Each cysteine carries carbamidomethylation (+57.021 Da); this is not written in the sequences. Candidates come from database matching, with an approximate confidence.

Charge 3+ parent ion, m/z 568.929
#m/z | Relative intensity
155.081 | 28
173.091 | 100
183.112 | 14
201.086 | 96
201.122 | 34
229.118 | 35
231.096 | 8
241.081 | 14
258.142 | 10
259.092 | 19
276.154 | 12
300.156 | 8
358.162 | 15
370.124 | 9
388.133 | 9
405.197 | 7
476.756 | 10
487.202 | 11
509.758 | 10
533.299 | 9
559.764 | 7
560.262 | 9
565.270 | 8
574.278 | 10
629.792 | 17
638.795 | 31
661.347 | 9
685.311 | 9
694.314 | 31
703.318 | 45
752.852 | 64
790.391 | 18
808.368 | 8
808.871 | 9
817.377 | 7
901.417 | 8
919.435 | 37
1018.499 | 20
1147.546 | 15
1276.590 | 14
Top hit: AEVEEEVEEQKEEK
Probability correct: 99%
Elemental formula: C70H113N17O32
Matched intensity: 91%
Backbone bonds with an ion: 12 of 13
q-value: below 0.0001
Annotated peaks:
* 276.154 = y2
* 405.197 = y3
* 533.299 = y4
* 661.347 = y5
* 790.391 = y6
* 919.435 = y7
* 1018.499 = y8
* 509.758 = y8(2+)
* 1147.546 = y9
* 574.278 = y9(2+)
* 1276.590 = y10
* 638.795 = y10(2+)
* 703.318 = y11(2+)
* 752.852 = y12(2+)
* 817.377 = y13(2+)
* 201.086 = b2
* 300.156 = b3
* 258.142 = y2-H2O
* 901.417 = y7-H2O
* 565.270 = y9-H2O(2+)
* 629.792 = y10-H2O(2+)
* 694.314 = y11-H2O(2+)
* 808.368 = y13-H2O(2+)
* 808.871 = y13-NH3(2+)
* 173.091 = a2
* 201.122 = internal-EV-CO
* 229.118 = internal-EV
* 231.096 = internal-EE-CO
* 241.081 = internal-EE-H2O
* 259.092 = internal-EE
* 358.162 = internal-EVE
* 370.124 = internal-EEE-H2O
* 388.133 = internal-EEE
* 487.202 = internal-EVEE

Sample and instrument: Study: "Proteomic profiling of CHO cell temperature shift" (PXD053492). This sample is of Cricetulus griseus origin. Experimental condition: strain: CHO-K1 (monoclonal antibody producing); material: cells; medium: SFM-II; treatment: temperature shift to 31 °C. The peptides come from proteins digested with trypsin. Setup: Orbitrap Eclipse, HCD.